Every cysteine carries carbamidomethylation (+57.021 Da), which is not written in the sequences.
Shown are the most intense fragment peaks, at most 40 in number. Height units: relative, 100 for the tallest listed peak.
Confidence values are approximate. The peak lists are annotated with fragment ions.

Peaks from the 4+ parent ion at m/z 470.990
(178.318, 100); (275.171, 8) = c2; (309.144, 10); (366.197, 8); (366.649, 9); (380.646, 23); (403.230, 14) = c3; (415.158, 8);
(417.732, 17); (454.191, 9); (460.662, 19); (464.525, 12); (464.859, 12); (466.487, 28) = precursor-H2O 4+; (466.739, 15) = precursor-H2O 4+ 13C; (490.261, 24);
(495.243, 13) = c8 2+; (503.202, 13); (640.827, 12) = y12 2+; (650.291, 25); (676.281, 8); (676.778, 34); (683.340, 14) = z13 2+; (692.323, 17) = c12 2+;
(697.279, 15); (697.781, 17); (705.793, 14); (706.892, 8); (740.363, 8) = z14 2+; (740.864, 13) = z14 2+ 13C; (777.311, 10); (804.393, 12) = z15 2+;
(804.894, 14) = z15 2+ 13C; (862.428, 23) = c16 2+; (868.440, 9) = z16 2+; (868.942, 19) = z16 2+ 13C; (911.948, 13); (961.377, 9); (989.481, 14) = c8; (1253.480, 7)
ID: EKQNTAYHEAGHAIVGR
Probability: 0.99
Other contenders: none found
Chemical formula: C80H125N27O26; Theoretical neutral mass: 1879.9289 Da; Matched intensity: 35%; Neutral mass: 1879.931 Da; Stretches of unproven order: A6-H8, E9-H12, A13-G16

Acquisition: Sample conditions: organism: Homo sapiens; method: Orbitrap Fusion Lumos, trypsin digest, EThcD. The peptides result from digestion with trypsin. Fragmentation mode: EThcD.